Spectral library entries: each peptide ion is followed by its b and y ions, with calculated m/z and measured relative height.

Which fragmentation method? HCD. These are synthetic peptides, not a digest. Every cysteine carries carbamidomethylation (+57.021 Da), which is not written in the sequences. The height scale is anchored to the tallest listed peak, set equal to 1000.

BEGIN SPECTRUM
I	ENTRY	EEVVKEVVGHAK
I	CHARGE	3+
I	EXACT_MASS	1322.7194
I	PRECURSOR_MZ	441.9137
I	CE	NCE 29
147.113 [96] <y1>; 178.108 [47] <y3^2>
206.619 [71] <y4^2>; 218.150 [125] <y2>
256.153 [229] <y5^2>; 259.092 [102] <b2>
305.687 [41] <y6^2>; 355.209 [99] <y3>
358.161 [32] <b3>; 370.208 [17] <y7^2>
412.230 [1000] <y4>; 434.256 [570] <y8^2>
483.790 [397] <y9^2>; 511.299 [753] <y5>
533.324 [395] <y10^2>; 597.846 [102] <y11^2>
610.367 [173] <y6>; 714.367 [29] <b6>
739.410 [189] <y7>; 813.435 [30] <b7>
867.505 [72] <y8>
END SPECTRUM

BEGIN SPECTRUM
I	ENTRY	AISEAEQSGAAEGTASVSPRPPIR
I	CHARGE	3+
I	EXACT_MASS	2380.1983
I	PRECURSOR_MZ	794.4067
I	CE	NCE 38
175.119 [696] <y1>; 185.128 [473] <b2>
272.160 [224] <b3>; 368.235 [53] <y6^2>
385.256 [48] <y3>; 401.203 [68] <b4>
411.751 [44] <y7^2>; 472.240 [77] <b5>
482.309 [594] <y4>; 504.801 [72] <y9^2>
540.320 [64] <y10^2>; 590.844 [74] <y11^2>
601.283 [30] <b6>; 619.354 [630] <y12^2>
683.875 [276] <y13^2>; 719.394 [453] <y14^2>
735.462 [72] <y6>; 754.913 [201] <y15^2>
783.423 [688] <y16^2>; 822.494 [94] <y7>
826.939 [1000] <y17^2>; 890.969 [484] <y18^2>
955.490 [365] <y19^2>; 991.008 [326] <y20^2>
1008.595 [60] <y9>; 1047.509 [44] <b22^2>
1055.530 [69] <y21^2>; 1079.632 [37] <y10>
1099.046 [225] <y22^2>; 1237.701 [48] <y12>
END SPECTRUM

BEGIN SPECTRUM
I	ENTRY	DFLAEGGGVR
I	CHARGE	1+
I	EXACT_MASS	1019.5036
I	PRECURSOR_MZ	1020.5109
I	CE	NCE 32
175.119 [259] <y1>; 263.103 [146] <b2>
274.187 [14] <y2>; 376.187 [189] <b3>
388.230 [34] <y4>; 445.252 [482] <y5>
447.224 [102] <b4>; 574.294 [27] <y6>
576.266 [47] <b5>; 645.331 [39] <y7>
747.331 [50] <b8>; 758.416 [33] <y8>
846.399 [23] <b9>; 905.484 [1000] <y9>
END SPECTRUM

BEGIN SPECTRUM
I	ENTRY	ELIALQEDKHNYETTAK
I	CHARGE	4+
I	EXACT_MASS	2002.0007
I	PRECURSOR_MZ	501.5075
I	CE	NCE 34
147.113 [480] <y1>; 218.150 [322] <y2>
243.134 [196] <b2>; 319.198 [197] <y3>
356.218 [32] <b3>; 420.245 [423] <y4>
427.255 [21] <b4>; 482.230 [473] <y8^2>
488.564 [200] <y12^3>; 526.258 [541] <y13^3>
546.278 [306] <y9^2>; 549.288 [289] <y5>
549.937 [501] <y14^3>; 587.632 [94] <y15^3>
603.791 [323] <y10^2>; 668.312 [740] <y11^2>
712.351 [337] <y6>; 732.342 [1000] <y12^2>
788.884 [575] <y13^2>; 824.402 [668] <y14^2>
826.394 [433] <y7>; 963.453 [500] <y8>
1091.548 [96] <y9>; 1206.575 [64] <y10>
1335.618 [51] <y11>
END SPECTRUM

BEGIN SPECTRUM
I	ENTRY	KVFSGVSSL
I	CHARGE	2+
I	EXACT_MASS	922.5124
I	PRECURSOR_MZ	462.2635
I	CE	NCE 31
132.102 [943] <y1>; 219.134 [1000] <y2>
228.171 [61] <b2>; 306.166 [157] <y3>
353.200 [31] <b7^2>; 375.239 [95] <b3>
462.271 [126] <b4>; 519.293 [453] <b5>
618.361 [475] <b6>; 705.393 [280] <b7>
792.425 [162] <b8>
END SPECTRUM

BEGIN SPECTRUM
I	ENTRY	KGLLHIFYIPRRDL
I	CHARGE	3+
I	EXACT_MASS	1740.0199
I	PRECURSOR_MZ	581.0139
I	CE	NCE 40
132.102 [1000] <y1>; 186.124 [113] <b2>
299.208 [118] <b3>; 403.230 [55] <y3>
412.292 [49] <b4>; 540.303 [378] <y8^2>
549.351 [72] <b5>; 596.846 [171] <y9^2>
656.384 [132] <y5>; 665.375 [558] <y10^2>
721.917 [193] <y11^2>; 778.459 [116] <y12^2>
806.970 [355] <y13^2>; 1079.600 [117] <y8>
END SPECTRUM

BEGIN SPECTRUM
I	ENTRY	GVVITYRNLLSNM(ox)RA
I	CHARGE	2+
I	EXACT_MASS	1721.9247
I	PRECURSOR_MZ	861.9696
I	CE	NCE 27
157.097 [95] <b2>; 246.156 [220] <y2>
256.166 [1000] <b3>; 369.250 [192] <b4>
393.191 [121] <y3>; 470.297 [268] <b5>
507.234 [171] <y4>; 594.266 [236] <y5>
707.350 [277] <y6>; 789.462 [264] <b7>
817.446 [893] <b14^2>; 820.435 [188] <y7>
833.459 [175] <y14^2>; 934.477 [227] <y8>
1016.589 [158] <b9>; 1129.673 [385] <b10>
1330.748 [165] <b12>
END SPECTRUM

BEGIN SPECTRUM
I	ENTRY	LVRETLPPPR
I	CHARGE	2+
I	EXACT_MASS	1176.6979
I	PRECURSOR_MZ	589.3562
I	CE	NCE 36
175.119 [622] <y1>; 213.160 [78] <b2>
272.172 [68] <y2>; 369.261 [63] <b3>
405.248 [116] <b7^2>; 466.277 [748] <y4>
483.280 [109] <y8^2>; 579.361 [100] <y5>
599.351 [80] <b5>; 680.409 [226] <y6>
712.435 [1000] <b6>; 1003.594 [74] <b9>
END SPECTRUM

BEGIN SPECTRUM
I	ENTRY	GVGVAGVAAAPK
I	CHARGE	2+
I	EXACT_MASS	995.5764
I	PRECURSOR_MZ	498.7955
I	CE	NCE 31
147.113 [163] <y1>; 157.097 [365] <b2>
214.119 [365] <b3>; 244.166 [461] <y2>
313.187 [153] <b4>; 315.203 [122] <y3>
342.706 [25] <y8^2>; 384.224 [89] <b5>
386.240 [65] <y4>; 441.246 [156] <b6>
457.277 [140] <y5>; 556.345 [68] <y6>
613.367 [519] <y7>; 684.404 [1000] <y8>
840.494 [452] <y10>
END SPECTRUM

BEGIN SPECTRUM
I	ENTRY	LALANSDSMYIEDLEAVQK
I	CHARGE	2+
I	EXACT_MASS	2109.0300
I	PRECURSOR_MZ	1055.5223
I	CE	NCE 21
147.113 [283] <y1>; 185.128 [172] <b2>
275.171 [1000] <y2>; 369.250 [516] <b4>
374.240 [611] <y3>; 445.277 [741] <y4>
574.320 [453] <y5>; 772.384 [211] <b8>
802.430 [238] <y7>; 871.401 [338] <y15^2>
903.424 [187] <b9>; 931.473 [857] <y8>
963.462 [498] <y17^2>; 1044.557 [468] <y9>
1179.571 [316] <b11>; 1207.620 [234] <y10>
1338.661 [248] <y11>; 1665.768 [190] <b15>
1741.795 [195] <y15>
END SPECTRUM